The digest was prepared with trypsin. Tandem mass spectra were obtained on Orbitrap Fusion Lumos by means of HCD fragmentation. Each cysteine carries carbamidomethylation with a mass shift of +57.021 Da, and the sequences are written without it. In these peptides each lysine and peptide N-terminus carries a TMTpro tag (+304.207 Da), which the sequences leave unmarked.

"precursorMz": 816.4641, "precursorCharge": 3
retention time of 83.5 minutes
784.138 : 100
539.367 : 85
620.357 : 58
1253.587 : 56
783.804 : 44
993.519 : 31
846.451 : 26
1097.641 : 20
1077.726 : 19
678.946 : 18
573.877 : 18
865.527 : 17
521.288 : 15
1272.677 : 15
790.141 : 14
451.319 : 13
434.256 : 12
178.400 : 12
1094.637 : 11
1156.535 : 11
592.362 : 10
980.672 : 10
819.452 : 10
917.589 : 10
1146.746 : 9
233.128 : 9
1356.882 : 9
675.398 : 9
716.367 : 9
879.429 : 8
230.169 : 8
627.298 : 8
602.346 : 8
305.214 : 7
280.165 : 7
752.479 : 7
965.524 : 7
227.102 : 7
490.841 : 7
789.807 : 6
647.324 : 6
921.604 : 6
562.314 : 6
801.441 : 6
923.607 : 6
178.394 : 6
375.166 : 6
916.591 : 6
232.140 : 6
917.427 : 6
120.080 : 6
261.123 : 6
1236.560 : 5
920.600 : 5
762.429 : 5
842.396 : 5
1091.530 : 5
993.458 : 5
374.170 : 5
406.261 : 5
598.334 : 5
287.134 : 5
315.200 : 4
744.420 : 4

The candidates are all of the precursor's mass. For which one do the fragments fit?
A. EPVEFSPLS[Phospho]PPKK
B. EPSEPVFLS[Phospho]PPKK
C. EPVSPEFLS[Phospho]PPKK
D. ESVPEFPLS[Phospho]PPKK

Answer D: ESVPEFPLS[Phospho]PPKK. b and y ions matched to peaks: 7 for A, 6 for B, 6 for C and 10 for D.

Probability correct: 99%
Labelled peaks:
- precursor-H3PO4+++ M+1, 784.138
- y4++, 539.367
- b3, 620.357
- precursor-H3PO4+++, 783.804
- b6, 993.519
- b5, 846.451
- y4, 1077.726
- y7-H3PO4++, 678.946
- y5-H3PO4++, 573.877
- y10-H3PO4++, 865.527
- b2, 521.288
- b9-H3PO4, 1272.677
- y1, 451.319
- b1, 434.256
- a3, 592.362
- y3, 980.672
- y5-H3PO4, 1146.746
- y7-H3PO4, 1356.882
- b3-H2O, 602.346
- intact tag, 305.214
- y8-H3PO4++, 752.479
- a6, 965.524
- PE internal, 227.102
- y3++, 490.841
- F immonium, 120.080
- PEF internal, 374.170
- a1, 406.261